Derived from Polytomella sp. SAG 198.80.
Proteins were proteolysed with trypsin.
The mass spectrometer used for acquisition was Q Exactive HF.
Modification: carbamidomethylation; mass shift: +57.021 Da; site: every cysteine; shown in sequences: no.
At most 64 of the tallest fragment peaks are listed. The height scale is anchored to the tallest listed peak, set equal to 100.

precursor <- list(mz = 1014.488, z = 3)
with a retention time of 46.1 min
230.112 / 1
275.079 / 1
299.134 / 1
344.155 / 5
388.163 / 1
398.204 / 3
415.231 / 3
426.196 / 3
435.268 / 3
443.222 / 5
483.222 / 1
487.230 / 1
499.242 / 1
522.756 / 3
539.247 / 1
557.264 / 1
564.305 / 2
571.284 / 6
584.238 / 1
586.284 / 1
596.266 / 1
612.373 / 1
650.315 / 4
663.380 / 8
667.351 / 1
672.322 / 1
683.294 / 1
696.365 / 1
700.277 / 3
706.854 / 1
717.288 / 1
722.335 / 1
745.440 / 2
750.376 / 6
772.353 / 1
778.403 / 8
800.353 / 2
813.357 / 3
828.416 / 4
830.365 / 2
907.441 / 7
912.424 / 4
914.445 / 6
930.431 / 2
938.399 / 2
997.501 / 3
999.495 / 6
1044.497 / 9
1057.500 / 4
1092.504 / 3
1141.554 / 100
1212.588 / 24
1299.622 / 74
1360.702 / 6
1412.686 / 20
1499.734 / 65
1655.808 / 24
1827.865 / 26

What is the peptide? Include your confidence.
TGANVGGCLVDGLGDGVSISAPHEDVEFLR
Estimated probability: 99%
Alternatives: none found

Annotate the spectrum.
- b3, 230.11
- GGC internal, 275.08
- b4, 344.16
- GGCL internal, 388.16
- b5-NH3, 426.20
- y3, 435.27
- b5, 443.22
- b6-NH3, 483.22
- y8++, 522.76
- b7-H2O, 539.25
- b7, 557.26
- y4, 564.31
- y9++, 571.28
- y11++, 650.32
- y5, 663.38
- b8-NH3, 700.28
- y12++, 706.85
- b8, 717.29
- y13++, 750.38
- y6, 778.40
- b9-NH3, 813.36
- y15++, 828.42
- b9, 830.37
- y7, 907.44
- b10-NH3, 912.42
- y17++, 914.45
- y19++, 999.50
- y8, 1044.50
- y9, 1141.55
- y10, 1212.59
- y11, 1299.62
- y12, 1412.69
- y13, 1499.73
- y15, 1655.81
- y17, 1827.87